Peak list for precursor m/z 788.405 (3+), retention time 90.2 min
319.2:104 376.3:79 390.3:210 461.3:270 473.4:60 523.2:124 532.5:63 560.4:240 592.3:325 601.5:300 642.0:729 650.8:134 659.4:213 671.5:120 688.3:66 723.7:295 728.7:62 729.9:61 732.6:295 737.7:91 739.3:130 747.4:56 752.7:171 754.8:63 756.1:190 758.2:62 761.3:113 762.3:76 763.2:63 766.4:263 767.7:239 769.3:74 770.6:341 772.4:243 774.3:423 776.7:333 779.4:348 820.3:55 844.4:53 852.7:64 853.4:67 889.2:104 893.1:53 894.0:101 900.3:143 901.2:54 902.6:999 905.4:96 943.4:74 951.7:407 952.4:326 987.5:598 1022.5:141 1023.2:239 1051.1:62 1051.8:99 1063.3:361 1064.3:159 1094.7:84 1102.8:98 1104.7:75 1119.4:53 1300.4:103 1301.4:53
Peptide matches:
#1 (+229.16)-GPSGC(+57.02)SGGPNTVYLQVVAAGSR (90%)
Modifications: a TMT 6/10/11-plex tag on the N-terminus and carbamidomethylation on C5 | Calculated monoisotopic mass: 2362.1902 Da | Backbone bonds with an ion: 11 of 21 | Species: Homo sapiens | Precursor neutral mass: 2362.193 Da
Interpreted peaks: b16++ 902.6, b12-H2O++ 642.0, b18++ 987.5, b17++ 952.4, b11-H2O++ 592.3, b11++ 601.5, b13-H2O++ 723.7, b13++ 732.6, y5 461.3, y15++ 766.4, y6 560.4, b19++ 1023.2, y7 659.4, y4 390.3, b12++ 650.8, y3 319.2, b20++ 1051.8, b5 688.3, y10++ 532.5, a6 747.4

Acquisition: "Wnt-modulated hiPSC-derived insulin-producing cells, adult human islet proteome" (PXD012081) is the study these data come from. Sampled organism(s): Homo sapiens. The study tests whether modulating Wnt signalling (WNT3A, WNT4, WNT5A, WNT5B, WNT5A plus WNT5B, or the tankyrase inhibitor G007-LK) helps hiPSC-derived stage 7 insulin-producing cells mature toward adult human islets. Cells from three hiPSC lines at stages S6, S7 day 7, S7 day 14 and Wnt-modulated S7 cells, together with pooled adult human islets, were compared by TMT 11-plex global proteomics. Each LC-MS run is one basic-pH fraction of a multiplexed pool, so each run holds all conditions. Recorded for this sample: run type: fraction series; material: hiPSC-derived pancreatic endocrine cells and adult pancreatic islets (mixed in TMT pool); extract: basic pH reversed-phase peptide fraction. Proteolytic enzyme: trypsin. Spectra from Orbitrap Fusion, fragmentation method CID. Expect fragment mass errors of up to 0.5 m/z.